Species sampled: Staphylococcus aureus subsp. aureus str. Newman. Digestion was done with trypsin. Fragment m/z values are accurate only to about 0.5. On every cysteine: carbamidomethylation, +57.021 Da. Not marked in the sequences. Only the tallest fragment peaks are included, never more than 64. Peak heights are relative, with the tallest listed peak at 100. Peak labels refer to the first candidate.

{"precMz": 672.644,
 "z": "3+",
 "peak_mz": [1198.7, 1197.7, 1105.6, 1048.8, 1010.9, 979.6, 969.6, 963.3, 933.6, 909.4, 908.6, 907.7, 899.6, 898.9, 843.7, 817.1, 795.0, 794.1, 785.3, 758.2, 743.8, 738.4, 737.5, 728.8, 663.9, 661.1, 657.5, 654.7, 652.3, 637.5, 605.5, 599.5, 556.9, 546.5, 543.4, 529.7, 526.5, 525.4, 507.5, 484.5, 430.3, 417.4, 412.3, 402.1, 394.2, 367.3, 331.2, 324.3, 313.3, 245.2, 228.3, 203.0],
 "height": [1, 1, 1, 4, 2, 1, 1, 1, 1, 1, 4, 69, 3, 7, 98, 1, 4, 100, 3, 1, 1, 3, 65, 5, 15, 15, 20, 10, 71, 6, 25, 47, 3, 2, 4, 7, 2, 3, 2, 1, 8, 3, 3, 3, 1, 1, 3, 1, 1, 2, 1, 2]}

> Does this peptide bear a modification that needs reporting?
None.

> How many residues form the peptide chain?
17 residues in total.

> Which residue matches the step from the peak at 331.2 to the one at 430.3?
Here the gap is 99.1, a match for valine (V) with its residue mass of 99.1.

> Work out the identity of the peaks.
203.0: b2, 331.2: b3, 412.3: b4-H2O, 417.4: y4, 430.3: b4, 525.4: b5-H2O, 529.7: y13+++, 543.4: b5, 599.5: y15-H2O+++, 605.5: y15+++ or y10-NH3++, 657.5: y11++ or y6-NH3, 737.5: y12++, 794.1: y13++, 843.7: y14++, 907.7: y15++

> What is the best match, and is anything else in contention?
TTQVICSNCDYKEAAQK
Reliability: 0.99

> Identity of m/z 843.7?
m/z: 843.7 | Ion: y14++ | Description: the last 14 residues (VICSNCDYKEAAQK), charge 2+